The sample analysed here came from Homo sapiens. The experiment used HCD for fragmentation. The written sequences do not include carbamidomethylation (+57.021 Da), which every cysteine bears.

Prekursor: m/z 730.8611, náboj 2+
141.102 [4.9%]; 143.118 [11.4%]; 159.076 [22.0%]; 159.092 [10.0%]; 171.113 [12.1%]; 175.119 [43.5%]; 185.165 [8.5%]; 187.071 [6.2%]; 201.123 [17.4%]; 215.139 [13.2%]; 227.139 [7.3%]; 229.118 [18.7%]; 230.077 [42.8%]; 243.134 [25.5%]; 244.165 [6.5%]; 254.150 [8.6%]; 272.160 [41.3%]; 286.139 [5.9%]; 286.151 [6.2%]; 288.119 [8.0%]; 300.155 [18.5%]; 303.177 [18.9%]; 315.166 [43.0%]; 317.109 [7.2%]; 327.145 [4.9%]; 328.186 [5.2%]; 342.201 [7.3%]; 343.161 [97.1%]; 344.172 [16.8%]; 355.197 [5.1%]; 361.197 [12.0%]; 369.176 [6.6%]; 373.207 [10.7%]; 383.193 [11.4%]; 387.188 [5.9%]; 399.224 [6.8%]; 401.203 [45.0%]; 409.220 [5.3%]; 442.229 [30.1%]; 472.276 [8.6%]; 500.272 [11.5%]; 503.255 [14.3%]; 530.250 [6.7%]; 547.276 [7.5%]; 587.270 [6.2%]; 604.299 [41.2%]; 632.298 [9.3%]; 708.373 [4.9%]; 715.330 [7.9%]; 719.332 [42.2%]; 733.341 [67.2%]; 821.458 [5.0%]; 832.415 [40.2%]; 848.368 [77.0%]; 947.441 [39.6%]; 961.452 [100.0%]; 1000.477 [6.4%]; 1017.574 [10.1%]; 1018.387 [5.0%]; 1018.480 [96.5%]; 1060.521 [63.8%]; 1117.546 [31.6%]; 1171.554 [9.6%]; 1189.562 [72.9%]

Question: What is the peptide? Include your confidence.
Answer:
1. TGIEVIDEGWWR (almost certain)

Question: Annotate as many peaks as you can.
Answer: [(143.118, "int. GI-CO"), (159.076, "b2"), (159.092, "imm W"), (171.113, "int. GI"), (175.119, "y1"), (187.071, "int. EG"), (201.123, "int. EV-CO"), (215.139, "int. IE-CO"), (229.118, "int. EV"), (243.134, "int. IE"), (244.165, "a3"), (254.150, "b3-H2O"), (272.160, "b3"), (300.155, "int. GIE"), (328.186, "int. VID"), (342.201, "int. IEV"), (344.172, "y2-NH3"), (361.197, "y2"), (373.207, "a4"), (383.193, "b4-H2O"), (399.224, "int. GIEV"), (401.203, "b4"), (472.276, "a5"), (500.272, "b5"), (530.250, "y3-NH3"), (547.276, "y3"), (587.270, "y4-NH3"), (604.299, "y4"), (715.330, "y5-H2O"), (733.341, "y5"), (848.368, "y6"), (961.452, "y7"), (1060.521, "y8"), (1171.554, "y9-H2O"), (1189.562, "y9")]

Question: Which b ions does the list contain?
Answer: b2, b3, b4 and b5.